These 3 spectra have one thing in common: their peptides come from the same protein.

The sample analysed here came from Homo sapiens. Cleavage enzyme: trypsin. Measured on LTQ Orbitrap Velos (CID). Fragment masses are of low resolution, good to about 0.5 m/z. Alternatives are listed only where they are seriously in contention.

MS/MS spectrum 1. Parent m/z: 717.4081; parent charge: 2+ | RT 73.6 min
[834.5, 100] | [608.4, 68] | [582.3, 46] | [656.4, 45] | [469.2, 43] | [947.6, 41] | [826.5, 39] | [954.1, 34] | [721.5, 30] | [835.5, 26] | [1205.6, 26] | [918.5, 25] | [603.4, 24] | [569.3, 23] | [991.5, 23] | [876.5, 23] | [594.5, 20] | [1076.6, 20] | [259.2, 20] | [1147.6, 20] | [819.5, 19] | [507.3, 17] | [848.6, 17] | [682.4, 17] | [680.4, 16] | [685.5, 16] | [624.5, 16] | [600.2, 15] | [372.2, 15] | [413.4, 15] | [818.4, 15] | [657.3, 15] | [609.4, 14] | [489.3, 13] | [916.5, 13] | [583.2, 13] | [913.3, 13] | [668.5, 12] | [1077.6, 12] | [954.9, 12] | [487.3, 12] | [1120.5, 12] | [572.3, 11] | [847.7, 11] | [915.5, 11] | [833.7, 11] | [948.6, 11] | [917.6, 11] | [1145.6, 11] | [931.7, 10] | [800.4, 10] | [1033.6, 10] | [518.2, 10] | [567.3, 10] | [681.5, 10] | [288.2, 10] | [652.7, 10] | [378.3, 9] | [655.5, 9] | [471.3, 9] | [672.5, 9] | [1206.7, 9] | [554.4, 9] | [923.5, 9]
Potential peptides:
- EVEELILTESK[+8.0142]K[+8.0142] | 99%
Assigned peaks: 834.5 y7, 608.4 y5, 582.3 b5-H2O, 469.2 b4-H2O, 947.6 y8, 826.5 b7, 721.5 y6, 835.5 y7 M+1, 1205.6 y10, 603.4 y10^2+, 1076.6 y9, 507.3 y4, 600.2 b5, 609.4 y5 M+1, 489.3 y4-H2O, 583.2 b5-H2O M+1, 1077.6 y9 M+1, 487.3 b4, 572.3 a5, 948.6 y8 M+1, 378.3 y3, 1206.7 y10 M+1

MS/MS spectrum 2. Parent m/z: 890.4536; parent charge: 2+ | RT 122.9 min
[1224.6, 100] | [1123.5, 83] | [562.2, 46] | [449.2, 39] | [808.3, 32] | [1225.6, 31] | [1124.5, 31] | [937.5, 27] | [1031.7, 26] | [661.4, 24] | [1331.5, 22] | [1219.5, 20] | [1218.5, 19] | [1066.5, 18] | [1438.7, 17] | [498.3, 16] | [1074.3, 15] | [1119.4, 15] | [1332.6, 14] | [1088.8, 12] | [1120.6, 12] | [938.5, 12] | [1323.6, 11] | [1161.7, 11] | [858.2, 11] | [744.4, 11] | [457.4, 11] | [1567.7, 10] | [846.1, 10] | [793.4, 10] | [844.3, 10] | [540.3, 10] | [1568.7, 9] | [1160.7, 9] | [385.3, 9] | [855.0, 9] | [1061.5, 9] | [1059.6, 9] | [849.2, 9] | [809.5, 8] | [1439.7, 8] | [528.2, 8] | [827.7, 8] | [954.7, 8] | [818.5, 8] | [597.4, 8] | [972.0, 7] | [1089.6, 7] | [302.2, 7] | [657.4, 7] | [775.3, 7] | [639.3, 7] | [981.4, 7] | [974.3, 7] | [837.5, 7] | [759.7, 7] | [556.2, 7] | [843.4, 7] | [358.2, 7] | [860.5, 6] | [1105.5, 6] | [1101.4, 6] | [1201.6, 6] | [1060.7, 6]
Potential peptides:
- VLEDVTGEEFVLFM[+15.9949]K[+8.0142] | 99%
Assigned peaks: 1224.6 y10, 1123.5 y9, 562.2 y4, 449.2 y3, 808.3 y6, 1225.6 y10 M+1, 1124.5 y9 M+1, 937.5 y7, 661.4 y5, 1331.5 b12, 1218.5 b11, 1066.5 y8, 1438.7 y12, 1119.4 b10, 1332.6 b12 M+1, 1120.6 b10 M+1, 938.5 y7 M+1, 1323.6 y11, 457.4 b4, 1567.7 y13, 1568.7 y13 M+1, 809.5 y6 M+1, 1439.7 y12 M+1, 528.2 a5, 302.2 y2, 657.4 b6, 775.3 y13-H2O^2+, 639.3 b6-H2O, 556.2 b5, 843.4 b8, 1105.5 y9-H2O, 1101.4 b10-H2O, 1201.6 b11-NH3

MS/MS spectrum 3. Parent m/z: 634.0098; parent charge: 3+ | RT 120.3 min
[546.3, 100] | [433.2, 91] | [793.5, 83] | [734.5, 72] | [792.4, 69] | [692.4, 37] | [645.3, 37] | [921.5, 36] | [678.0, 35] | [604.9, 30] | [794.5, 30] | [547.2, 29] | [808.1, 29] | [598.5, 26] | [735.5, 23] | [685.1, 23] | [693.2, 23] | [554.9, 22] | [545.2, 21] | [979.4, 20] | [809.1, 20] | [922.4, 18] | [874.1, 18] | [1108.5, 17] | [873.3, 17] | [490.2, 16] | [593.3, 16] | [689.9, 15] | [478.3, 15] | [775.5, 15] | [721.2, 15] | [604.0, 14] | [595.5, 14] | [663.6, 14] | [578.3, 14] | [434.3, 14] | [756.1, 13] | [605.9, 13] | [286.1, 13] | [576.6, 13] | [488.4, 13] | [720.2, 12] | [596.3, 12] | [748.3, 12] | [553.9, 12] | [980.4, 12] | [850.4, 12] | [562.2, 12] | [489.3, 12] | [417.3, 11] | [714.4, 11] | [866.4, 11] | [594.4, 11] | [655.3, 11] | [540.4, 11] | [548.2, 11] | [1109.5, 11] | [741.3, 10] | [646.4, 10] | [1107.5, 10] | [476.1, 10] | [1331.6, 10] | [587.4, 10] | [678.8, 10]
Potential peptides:
- K[+8.0142]VLEDVTGEEFVLFMK[+8.0142] | 99%
Assigned peaks: 546.3 y4, 433.2 y3, 793.5 b7, 734.5 b13^2+, 792.4 y6, 692.4 b6, 645.3 y5, 921.5 y7, 678.0 b12^2+, 604.9 y10^2+, 794.5 b7 M+1, 547.2 y4 M+1, 808.1 b14^2+, 554.9 b10^2+, 922.4 y7 M+1, 1108.5 b10, 490.2 b9^2+, 593.3 b5, 478.3 b4, 434.3 y3 M+1, 286.1 y2, 850.4 b8, 1109.5 b10 M+1, 646.4 y5 M+1, 1107.5 y9

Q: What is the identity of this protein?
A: Apoptosis inhibitor 5 (API5, Q9BZZ5).

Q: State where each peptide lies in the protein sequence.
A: EVEELILTESKK (170-181), KVLEDVTGEEFVLFMK (181-196), VLEDVTGEEFVLFMK (182-196).

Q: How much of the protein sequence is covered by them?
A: The protein has 524 residues and they cover 27 of them (5%).